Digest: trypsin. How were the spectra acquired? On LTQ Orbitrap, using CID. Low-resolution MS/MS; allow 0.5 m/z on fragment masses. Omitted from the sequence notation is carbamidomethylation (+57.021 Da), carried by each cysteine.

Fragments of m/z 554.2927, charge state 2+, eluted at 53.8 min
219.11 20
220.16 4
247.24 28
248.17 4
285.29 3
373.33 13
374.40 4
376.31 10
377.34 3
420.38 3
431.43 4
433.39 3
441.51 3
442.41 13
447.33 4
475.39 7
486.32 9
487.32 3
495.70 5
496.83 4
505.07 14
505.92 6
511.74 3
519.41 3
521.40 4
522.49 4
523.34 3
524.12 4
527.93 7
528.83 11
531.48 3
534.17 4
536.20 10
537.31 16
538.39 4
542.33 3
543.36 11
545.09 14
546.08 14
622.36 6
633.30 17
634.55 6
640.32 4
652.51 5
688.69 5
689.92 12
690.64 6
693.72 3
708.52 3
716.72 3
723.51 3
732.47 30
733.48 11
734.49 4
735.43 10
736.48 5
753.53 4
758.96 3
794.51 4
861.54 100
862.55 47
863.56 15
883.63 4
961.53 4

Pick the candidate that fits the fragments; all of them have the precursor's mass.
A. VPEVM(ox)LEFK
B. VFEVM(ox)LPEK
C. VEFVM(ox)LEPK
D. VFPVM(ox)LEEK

It's B: VFEVM(ox)LPEK. Matching the b and y ions to the spectrum gives 3 for A, 13 for B, 10 for C and 5 for D.

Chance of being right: 0.99
Fragment matches:
219.11 a2+
247.24 b2+
373.33 y3+
374.40 y3+ M+1
376.31 b3+
377.34 b3+ M+1
447.33 a4+
475.39 b4+
486.32 y4+
487.32 y4+ M+1
505.07 y8++
622.36 b5+
633.30 y5+
732.47 y6+
733.48 y6+ M+1
735.43 b6+
736.48 b6+ M+1
861.54 y7+
862.55 y7+ M+1
961.53 b8+